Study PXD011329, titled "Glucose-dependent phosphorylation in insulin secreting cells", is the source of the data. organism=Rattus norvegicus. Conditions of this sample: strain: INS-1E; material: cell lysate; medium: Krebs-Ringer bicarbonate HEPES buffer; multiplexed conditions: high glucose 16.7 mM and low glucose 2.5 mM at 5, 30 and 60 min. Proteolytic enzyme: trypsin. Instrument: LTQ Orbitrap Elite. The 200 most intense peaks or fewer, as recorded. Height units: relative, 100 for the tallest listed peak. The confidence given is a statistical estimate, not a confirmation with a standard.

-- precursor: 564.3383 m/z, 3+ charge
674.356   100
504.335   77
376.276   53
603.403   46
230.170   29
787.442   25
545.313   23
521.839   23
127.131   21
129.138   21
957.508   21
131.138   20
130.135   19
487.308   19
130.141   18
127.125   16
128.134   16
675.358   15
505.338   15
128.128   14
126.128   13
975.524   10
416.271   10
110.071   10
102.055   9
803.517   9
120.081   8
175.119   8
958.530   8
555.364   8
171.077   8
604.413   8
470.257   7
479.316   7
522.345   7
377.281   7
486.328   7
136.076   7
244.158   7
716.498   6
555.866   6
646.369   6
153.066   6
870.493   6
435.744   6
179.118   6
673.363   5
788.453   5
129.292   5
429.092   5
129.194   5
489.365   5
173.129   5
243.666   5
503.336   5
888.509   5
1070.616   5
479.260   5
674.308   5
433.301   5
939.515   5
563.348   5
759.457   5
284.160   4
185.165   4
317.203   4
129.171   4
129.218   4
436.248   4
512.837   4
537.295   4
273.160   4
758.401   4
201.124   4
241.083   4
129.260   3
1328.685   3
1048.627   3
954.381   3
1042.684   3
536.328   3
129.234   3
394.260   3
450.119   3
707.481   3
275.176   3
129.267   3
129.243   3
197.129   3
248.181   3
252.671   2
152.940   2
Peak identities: y1 +K[TMT6plex] = 376.276 | y2 +Q = 504.335 | y2^2 = 252.671 | y3 +V = 603.403 | y5 +SL = 803.517 | b1 +[TMT6plex]-S = 317.203 | b2 +V = 416.271 | b3 +E = 545.313 | b4 +E = 674.356 | b5 +I = 787.442 | b7 +TS = 975.524 | y2-H2O = 486.328 | y2-NH3 = 487.308 | y2-NH3^2 = 244.158 | b7-H2O = 957.508 | internal SL-CO = 173.129 | internal SL = 201.124 | immonium E = 102.055 | tag ion = 230.170 | reporter = 126.128 | reporter = 127.125 | reporter = 127.131 | reporter = 128.128 | reporter = 128.134 | reporter = 129.138 | reporter = 130.135 | reporter = 130.141 | reporter = 131.138 | y1+i = 377.281 | y2+i = 505.338 | b4+i = 675.358
Top candidate: [TMT6plex]-SVEEITSLVQK[TMT6plex]
Match confidence: very high, 99%
Mods: a TMT 6/10/11-plex tag on the N-terminus and a TMT 6/10/11-plex tag on K11
Molecular formula: C69[13C]8H133N15[15N]2O24
Mass error: +0.7 ppm
Explained intensity: 67%
Bond coverage: 10 of 10
Taxon: Rattus norvegicus
Precursor neutral mass: 1689.993 Da
Order taken from the database: none